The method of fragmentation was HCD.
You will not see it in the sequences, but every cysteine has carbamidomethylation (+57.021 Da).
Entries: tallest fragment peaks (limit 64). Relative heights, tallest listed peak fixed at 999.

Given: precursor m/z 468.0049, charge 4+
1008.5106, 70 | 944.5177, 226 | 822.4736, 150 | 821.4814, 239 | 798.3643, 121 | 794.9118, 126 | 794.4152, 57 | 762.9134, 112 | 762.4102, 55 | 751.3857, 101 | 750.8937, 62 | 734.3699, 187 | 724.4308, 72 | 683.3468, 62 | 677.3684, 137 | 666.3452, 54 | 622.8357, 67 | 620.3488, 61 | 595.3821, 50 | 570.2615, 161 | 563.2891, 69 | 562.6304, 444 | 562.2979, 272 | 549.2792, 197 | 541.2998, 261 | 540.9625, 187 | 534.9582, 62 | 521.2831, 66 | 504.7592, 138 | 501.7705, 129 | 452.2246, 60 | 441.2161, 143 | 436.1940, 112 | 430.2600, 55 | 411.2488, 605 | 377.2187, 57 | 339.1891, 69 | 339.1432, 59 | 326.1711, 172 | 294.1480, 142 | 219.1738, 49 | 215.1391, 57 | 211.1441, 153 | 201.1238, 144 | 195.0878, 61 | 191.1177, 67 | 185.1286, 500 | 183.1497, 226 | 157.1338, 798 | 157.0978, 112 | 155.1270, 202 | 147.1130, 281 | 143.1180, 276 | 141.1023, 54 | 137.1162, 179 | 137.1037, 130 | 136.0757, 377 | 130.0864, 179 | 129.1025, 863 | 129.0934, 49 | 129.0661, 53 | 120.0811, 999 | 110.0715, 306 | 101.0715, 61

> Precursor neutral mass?
By the relation M = (m/z − 1.00728) × 4, M is 1867.990 Da.

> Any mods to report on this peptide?
Yes - oxidation on M16.

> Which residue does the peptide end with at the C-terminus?
Lysine (K).

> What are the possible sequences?
IAPSGHGLKPLDIEFM[Oxidation]K
How sure: very strong, 99%

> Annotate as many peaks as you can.
147.1130 is y1 | 294.1480 is y2 | 441.2161 is y3 | 570.2615 is y4 | 683.3468 is y5 | 798.3643 is y6 | 1008.5106 is y8 | 504.7592 is y8 2+ | 750.8937 is y13 2+ | 794.4152 is y14 2+ | 562.2979 is y15 3+ | 185.1286 is b2 | 563.2891 is b6 | 129.1025 is y1-H2O | 130.0864 is y1-NH3 | 377.2187 is y3-CH4SO | 734.3699 is y6-CH4SO | 762.4102 is y14-CH4SO 2+ | 157.1338 is a2 | 326.1711 is internal-PLD | 339.1432 is internal-SGHG | 436.1940 is internal-PSGHG | 549.2792 is internal-PSGHGL | 110.0715 is imm(H) | 120.0811 is imm(F) | 562.6304 is y15 3+ iso1

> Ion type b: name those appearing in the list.
b2 and b6.

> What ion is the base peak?
Peak m/z 120.0811 -> imm(F): the immonium ion of phenylalanine.

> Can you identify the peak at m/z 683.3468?
Peak at m/z 683.3468, assigned y5: the last 5 residues (IEFMK), charge 1+.